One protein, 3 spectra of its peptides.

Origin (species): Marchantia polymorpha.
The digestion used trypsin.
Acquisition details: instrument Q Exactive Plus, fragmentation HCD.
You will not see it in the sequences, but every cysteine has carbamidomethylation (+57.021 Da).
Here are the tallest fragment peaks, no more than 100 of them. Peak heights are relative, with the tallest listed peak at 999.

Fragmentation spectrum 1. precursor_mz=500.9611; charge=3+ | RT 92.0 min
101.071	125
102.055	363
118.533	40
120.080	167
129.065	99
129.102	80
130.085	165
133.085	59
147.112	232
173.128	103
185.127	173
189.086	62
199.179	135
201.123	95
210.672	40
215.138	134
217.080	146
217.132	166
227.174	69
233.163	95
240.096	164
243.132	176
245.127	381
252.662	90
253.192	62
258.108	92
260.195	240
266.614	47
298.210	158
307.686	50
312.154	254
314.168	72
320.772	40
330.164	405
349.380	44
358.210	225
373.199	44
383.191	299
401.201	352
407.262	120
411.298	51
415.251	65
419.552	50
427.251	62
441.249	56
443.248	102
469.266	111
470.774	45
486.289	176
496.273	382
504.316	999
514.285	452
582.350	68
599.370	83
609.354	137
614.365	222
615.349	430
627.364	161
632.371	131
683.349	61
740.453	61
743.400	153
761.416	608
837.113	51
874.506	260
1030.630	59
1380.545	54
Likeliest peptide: LSELALLEQPFIK
Confidence in the match: 99%
Labelled peaks:
y1: 147.112
y2: 260.195
y3: 407.262
y4: 504.316
y4++: 252.662
y5: 632.371
y6: 761.416
y7: 874.506
b2: 201.123
b3: 330.164
b4: 443.248
b5: 514.285
b6: 627.364
b7: 740.453
y1-H2O: 129.102
y1-NH3: 130.085
y5-NH3: 615.349
y6-H2O: 743.400
b3-H2O: 312.154
b5-H2O: 496.273
b6-H2O: 609.354
a2: 173.128
a4: 415.251
a5: 486.289
a6: 599.370
internal LA: 185.127
internal SE-CO: 189.086
internal LL-CO: 199.179
internal EL-CO: 215.138
internal SE: 217.080
internal PF-CO: 217.132
internal LL: 227.174
internal EQ-H2O: 240.096
internal EL: 243.132
internal PF: 245.127
internal EQ: 258.108
internal LAL: 298.210
internal ELA: 314.168
internal PFI: 358.210
internal SELA: 401.201
internal LALL: 411.298
internal ELAL: 427.251
imm Q: 101.071
imm E: 102.055
imm F: 120.080

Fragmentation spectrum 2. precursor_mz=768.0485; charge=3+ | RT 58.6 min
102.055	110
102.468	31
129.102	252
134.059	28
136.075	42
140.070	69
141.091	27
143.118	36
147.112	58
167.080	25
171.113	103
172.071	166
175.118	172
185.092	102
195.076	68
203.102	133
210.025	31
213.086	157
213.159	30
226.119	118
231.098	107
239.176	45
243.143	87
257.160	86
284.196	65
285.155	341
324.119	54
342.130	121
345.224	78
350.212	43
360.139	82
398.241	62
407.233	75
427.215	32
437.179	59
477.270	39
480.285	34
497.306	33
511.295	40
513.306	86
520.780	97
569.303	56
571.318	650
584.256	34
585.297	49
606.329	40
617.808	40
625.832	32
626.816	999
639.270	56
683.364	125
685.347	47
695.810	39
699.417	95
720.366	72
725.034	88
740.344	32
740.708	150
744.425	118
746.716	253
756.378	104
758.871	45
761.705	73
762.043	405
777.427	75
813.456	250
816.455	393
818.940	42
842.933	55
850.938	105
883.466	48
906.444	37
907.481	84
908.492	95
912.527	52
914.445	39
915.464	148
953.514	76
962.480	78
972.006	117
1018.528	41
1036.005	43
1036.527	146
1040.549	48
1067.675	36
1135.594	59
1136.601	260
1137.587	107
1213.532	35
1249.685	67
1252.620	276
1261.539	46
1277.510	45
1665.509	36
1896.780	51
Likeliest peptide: ETELEM[+15.9949]QREDLVNKPEAVR
Confidence in the match: 99%
Labelled peaks:
y1: 175.118
y3: 345.224
y5: 571.318
y6: 699.417
y6++: 350.212
y7: 813.456
y7++: 407.233
y8: 912.527
y9++: 513.306
y13++: 777.427
y14++: 850.938
y15++: 915.464
y16++: 972.006
y17++: 1036.527
y18+++: 725.034
b2: 231.098
b3: 360.139
b10++: 639.270
b11++: 695.810
y2-NH3: 257.160
y14-CH4SO++: 818.940
y15-CH4SO++: 883.466
b2-H2O: 213.086
b3-H2O: 342.130
b5-H2O: 584.256
b10-CH4SO: 1213.532
a1: 102.055
a2: 203.102
parent-CH4SO+++: 746.716
parent-H2O+++: 762.043

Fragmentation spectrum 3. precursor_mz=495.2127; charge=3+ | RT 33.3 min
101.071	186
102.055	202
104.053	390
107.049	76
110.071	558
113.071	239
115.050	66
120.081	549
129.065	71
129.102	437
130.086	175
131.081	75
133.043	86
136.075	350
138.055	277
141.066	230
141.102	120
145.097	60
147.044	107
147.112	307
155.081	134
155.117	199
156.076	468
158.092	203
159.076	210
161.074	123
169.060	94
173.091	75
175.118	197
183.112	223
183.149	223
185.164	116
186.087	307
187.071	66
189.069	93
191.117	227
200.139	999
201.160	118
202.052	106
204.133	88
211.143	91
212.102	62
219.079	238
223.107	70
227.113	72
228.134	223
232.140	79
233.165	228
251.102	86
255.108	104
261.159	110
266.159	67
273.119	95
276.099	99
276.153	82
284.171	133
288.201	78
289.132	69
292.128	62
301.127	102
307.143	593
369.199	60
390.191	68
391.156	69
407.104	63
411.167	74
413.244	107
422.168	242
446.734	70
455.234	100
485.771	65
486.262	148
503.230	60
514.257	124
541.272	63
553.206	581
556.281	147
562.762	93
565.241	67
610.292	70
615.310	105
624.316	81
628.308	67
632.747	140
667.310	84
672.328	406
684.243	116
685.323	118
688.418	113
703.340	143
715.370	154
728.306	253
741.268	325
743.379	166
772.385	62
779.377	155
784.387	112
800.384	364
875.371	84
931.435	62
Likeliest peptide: LRDETGAGMMDCK
Confidence in the match: 90%
Labelled peaks:
y1: 147.112
y2: 307.143
y3: 422.168
y4: 553.206
y5: 684.243
y6: 741.268
b4: 514.257
b5: 615.310
b6: 672.328
b8: 800.384
b9: 931.435
y1-H2O: 129.102
y1-NH3: 130.086
y2-H2O: 289.132
a4: 486.262
a8: 772.385
internal GAG: 186.087
internal MDC: 407.104
imm E: 102.055
imm M: 104.053
imm C(cam): 133.043

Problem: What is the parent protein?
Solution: Elongation factor Ts, mitochondrial (EFTS, A0A176WAV9).

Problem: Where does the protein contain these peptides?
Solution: LRDETGAGMMDCK (996-1008), ETELEMQREDLVNKPEAVR (1107-1125), LSELALLEQPFIK (1390-1402).

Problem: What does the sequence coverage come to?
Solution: Of the 1456 residues in the protein, the peptides cover 45, or 3%.